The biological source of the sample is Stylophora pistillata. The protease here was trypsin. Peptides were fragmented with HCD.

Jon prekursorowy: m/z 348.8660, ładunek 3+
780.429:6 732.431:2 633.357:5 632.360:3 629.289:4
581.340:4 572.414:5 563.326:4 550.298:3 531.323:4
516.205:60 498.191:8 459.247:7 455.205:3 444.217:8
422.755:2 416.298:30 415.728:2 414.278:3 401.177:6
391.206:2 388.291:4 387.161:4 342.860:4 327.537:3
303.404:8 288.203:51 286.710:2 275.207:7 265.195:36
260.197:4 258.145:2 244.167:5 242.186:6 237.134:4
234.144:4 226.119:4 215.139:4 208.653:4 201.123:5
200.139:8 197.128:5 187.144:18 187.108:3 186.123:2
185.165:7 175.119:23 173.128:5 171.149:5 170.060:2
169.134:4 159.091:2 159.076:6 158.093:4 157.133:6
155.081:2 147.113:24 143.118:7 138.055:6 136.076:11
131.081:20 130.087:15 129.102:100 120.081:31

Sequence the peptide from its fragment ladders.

Precursor (3+) at m/z 348.8660: neutral mass 1043.576 Da.

Reading from the C-terminal end, the y series starts at water plus a proton (19.018):
y1 175.119: +156.101 = R
y2 288.203: +113.084 = L/I
y3 416.298: +128.095 = K
Gap from the last y ion to MH+: 628.29 = residues left unassigned

b series | from N-terminus | start H+ (1.007):
b? 401.177: +400.170 = residues left unassigned
b? 516.205: +115.028 = D
b? 629.289: +113.084 = L/I
From the last b ion up to MH+ less water: 397.28 = residues left unassigned

What the steps support is {400.170}DLKLR; they leave the rest open. Read L as L or I.

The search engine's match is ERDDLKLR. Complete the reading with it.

The gap of 400.170 is ERD, calculated 400.171.
The whole peptide comes to 1043.572 Da, against 1043.576 measured.

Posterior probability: 0.99
Marked peaks: y1-NH3 (158.093); y1 (175.119); y3-NH3++ (200.139); y3++ (208.653); y4++ (265.195); y2 (288.203); parent-H2O+++ (342.860); internal RDD (387.161); b3 (401.177); y3 (416.298); b4-H2O (498.191); b4 (516.205); b5 (629.289)